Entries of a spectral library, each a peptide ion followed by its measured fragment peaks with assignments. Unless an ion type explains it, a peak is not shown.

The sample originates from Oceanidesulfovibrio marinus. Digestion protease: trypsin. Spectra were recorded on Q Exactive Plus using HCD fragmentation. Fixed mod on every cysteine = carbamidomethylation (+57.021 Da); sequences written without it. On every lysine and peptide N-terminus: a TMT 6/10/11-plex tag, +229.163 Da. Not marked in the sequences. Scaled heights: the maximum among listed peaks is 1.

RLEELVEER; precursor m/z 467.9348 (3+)
102.055[0.304] = E immonium
112.087[0.149] = R-NH3 immonium
158.092[0.166] = y1-NH3
175.118[0.835] = y1
230.170[0.687] = cleaved tag
304.160[1.000] = y2
314.702[0.191] = b3(2+)
379.223[0.363] = b4(2+)
433.203[0.209] = y3
435.765[0.305] = b5(2+)
482.326[0.122] = b2-NH3
485.299[0.329] = b6(2+)
532.271[0.303] = y4
549.820[0.799] = b7(2+)
611.370[0.143] = b3-NH3
614.342[0.242] = b8(2+)
628.402[0.175] = b3
645.355[0.164] = y5
740.412[0.229] = b4-NH3
Assignment confidence: almost certain

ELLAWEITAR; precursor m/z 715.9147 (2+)
102.055[0.106] = E immonium
158.092[0.165] = y1-NH3
159.092[0.216] = W immonium
173.092[0.124] = int TA
175.119[0.985] = y1
229.129[0.206] = y2-NH3
230.170[0.616] = cleaved tag
246.156[0.103] = y2
330.176[0.176] = y3-NH3
331.217[0.306] = a1
347.203[0.091] = y3
359.212[1.000] = b1
443.262[0.072] = y4-NH3
444.302[0.118] = a2
460.287[0.483] = y4
472.296[0.491] = b2
557.386[0.072] = a3
585.382[0.498] = b3
589.329[0.070] = y5
656.418[0.563] = b4
706.909[0.218] = prec-H2O(2+)
775.410[0.220] = y6
842.495[0.291] = b5
846.448[0.344] = y7
959.531[0.312] = y8
971.539[0.641] = b6
1072.614[0.443] = y9
1084.622[0.157] = b7
Assignment confidence: almost certain

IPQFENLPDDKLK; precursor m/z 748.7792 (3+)
120.081[0.056] = F immonium
226.118[0.118] = int PQ
230.170[0.721] = cleaved tag
315.258[0.476] = a1
343.253[1.000] = b1
373.186[0.040] = int PQF
376.274[0.235] = y1
423.811[0.397] = y3(2+)
481.325[0.316] = y4(2+)
489.358[0.068] = y2
568.364[0.062] = b3
587.365[0.235] = y6(2+)
634.694[0.089] = y12(3+)
643.905[0.050] = y7(2+)
700.928[0.080] = y8(2+)
729.355[0.065] = int PQFENL
743.105[0.069] = prec-NH3(3+)
838.983[0.078] = y10(2+)
844.476[0.042] = b5
846.616[0.053] = y3
943.028[0.049] = y12-NH3(2+)
951.538[0.643] = y12(2+)
958.518[0.062] = b6
1043.604[0.079] = a7
1071.601[0.039] = b7
1173.722[0.180] = y6
1283.683[0.048] = b9
1398.705[0.044] = b10
Assignment confidence: almost certain

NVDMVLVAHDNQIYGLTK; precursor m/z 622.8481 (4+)
101.071[0.125] = Q immonium
110.071[0.334] = H immonium
136.076[1.000] = Y immonium
230.170[0.442] = cleaved tag
315.212[0.111] = y4-H2O(2+)
376.275[0.850] = y1
477.323[0.896] = y2
558.310[0.161] = b3
590.406[0.166] = y3
629.418[0.129] = y4-H2O
647.428[0.568] = y4
662.348[0.132] = b10(2+)
689.349[0.228] = b4
719.371[0.261] = b11(2+)
783.400[0.946] = b12(2+)
788.415[0.203] = b5
810.492[0.302] = y5
839.942[0.278] = b13(2+)
901.501[0.111] = b6
1000.571[0.123] = b7
Assignment confidence: almost certain

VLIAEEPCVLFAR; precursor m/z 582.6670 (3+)
102.055[0.975] = E immonium
120.081[0.391] = F immonium
175.119[0.328] = y1
201.087[0.278] = int AE
230.096[0.297] = int PC-CO
230.170[0.203] = cleaved tag
246.156[0.155] = y2
258.091[0.470] = int PC
329.238[0.366] = b1
357.159[0.209] = int PCV
393.224[0.383] = y3
431.734[0.872] = y7(2+)
442.322[0.769] = b2
506.308[0.583] = y4
555.407[0.966] = b3
605.375[0.385] = y5
626.444[0.825] = b4
727.493[0.104] = a5
755.486[0.862] = b5
765.407[0.467] = y6
862.460[1.000] = y7
884.530[0.459] = b6
Assignment confidence: almost certain